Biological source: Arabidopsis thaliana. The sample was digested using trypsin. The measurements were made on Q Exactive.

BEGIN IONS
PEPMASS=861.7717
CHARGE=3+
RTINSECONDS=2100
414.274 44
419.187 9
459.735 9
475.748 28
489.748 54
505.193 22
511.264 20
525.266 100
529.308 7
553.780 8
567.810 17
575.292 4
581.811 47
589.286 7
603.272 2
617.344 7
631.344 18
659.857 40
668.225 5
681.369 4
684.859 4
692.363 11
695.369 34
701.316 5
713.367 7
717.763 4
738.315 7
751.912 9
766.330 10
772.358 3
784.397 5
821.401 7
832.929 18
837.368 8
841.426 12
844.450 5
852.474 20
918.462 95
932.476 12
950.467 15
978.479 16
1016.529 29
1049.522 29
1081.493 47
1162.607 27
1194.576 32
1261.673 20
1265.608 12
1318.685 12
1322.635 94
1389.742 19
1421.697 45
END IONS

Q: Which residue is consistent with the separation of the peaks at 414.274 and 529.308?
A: A gap of 115.034 fits aspartate (D), residue mass 115.027.

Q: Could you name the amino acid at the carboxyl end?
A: The residue is lysine (K).

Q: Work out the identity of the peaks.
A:
y4 414.274
y5 529.308
y6 692.363
y7 821.401
y8 918.462
y8++ 459.735
y9 1081.493
y10 1194.576
y11 1265.608
y12 1322.635
y13 1421.697
b6 713.367
b7 784.397
b8 841.426
b9 978.479
b9++ 489.748
b10 1049.522
b10++ 525.266
b11 1162.607
b11++ 581.811
b12 1261.673
b12++ 631.344
b13 1318.685
b13++ 659.857
b14 1389.742
b14++ 695.369
b15++ 751.912
y10-NH3++ 589.286
internal PEYD 505.193
internal PEYDPV 701.316

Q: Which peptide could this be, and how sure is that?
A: LVAYHEAGHALVGALM(diox)PEYDPVAK (prob. 0.90)

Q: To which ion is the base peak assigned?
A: The m/z 525.266 peak is b10++, meaning the first 10 residues (LVAYHEAGHA), charge 2+.

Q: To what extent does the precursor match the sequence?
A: +3.6 ppm, based on a calculated m/z of 861.7686.

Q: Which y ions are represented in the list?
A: y4, y5, y6, y7, y8, y9, y10, y11, y12 and y13.